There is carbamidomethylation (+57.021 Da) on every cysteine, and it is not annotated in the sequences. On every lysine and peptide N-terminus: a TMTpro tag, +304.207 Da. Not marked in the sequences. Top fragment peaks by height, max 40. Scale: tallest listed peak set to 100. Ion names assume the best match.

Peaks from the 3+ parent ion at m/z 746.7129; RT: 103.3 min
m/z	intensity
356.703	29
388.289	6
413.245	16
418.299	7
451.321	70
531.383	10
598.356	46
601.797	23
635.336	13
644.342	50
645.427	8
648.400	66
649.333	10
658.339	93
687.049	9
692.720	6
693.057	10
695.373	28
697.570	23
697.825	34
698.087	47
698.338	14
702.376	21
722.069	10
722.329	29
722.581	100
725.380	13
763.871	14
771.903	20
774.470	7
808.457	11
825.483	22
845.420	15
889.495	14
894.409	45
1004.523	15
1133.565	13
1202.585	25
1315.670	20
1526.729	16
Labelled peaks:
451.321	y1+ +K
598.356	y2+ +M(ox)
356.703	y3++ +N
825.483	y4+ +L
413.245	y4++
418.299	b1+ +I
531.383	b2+ +I
645.427	b3+ +N
774.470	b4+ +E
889.495	b5+ +D
1004.523	b6+ +D
1133.565	b7+ +E
1526.729	b10+ +S(ph)LL
648.400	y3-CH4SO+
695.373	y3-NH3+
808.457	y4-NH3+
1202.585	b8-H3PO4+
1315.670	b9-H3PO4+
725.380	prec-CH4SO+++
Possible peptides:
  IINEDDES(ph)LLNM(ox)K: 99%
Mods: phosphorylation on S8 and oxidation on M12
Calculated monoisotopic mass: 2237.1148 Da
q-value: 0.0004
From protein: Nucleoside transporter 2 (PF3D7_0824400, Q8IB78)
Position in protein: 20-32
Observed mass: 2237.117 Da

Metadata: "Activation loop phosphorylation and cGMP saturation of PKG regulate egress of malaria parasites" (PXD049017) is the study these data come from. The sample was prepared from Plasmodium falciparum 3D7. The study examines how stimulation loop phosphorylation (T695) and cGMP binding regulate the Plasmodium falciparum cGMP-dependent protein kinase PKG during egress. Schizonts from a PKG-GFP control line and rapamycin-treated T695A and T695E mutant lines were synchronised with compound 2, released for 15 minutes, and profiled by TMTpro 18-plex phosphoproteomics. All conditions are mixed in each run. Saponin-lysed schizonts, urea extraction, LysC/trypsin digestion, TMTpro 18-plex labelling, SMOAC (TiO2 and Fe-NTA) phosphopeptide enrichment, high-pH reversed-phase fractionation; nanoLC on 50 cm EASY-Spray column, Orbitrap DDA with HCD MS2 and SPS MS3. The sample: strain: 3D7; material: schizonts; treatment: compound 2 for 2 h then washout for 15 min; extract: phosphopeptides (SMOAC TiO2 and Fe-NTA), high pH reversed-phase fraction; tmt mix: PKG-GFP control, pkg T695A and pkg T695E lines (rapamycin treated), 3 biological x 2 technical replicates; fraction: 4. Cleaved with trypsin. Fragment spectra were generated by CID and measured on Orbitrap Eclipse.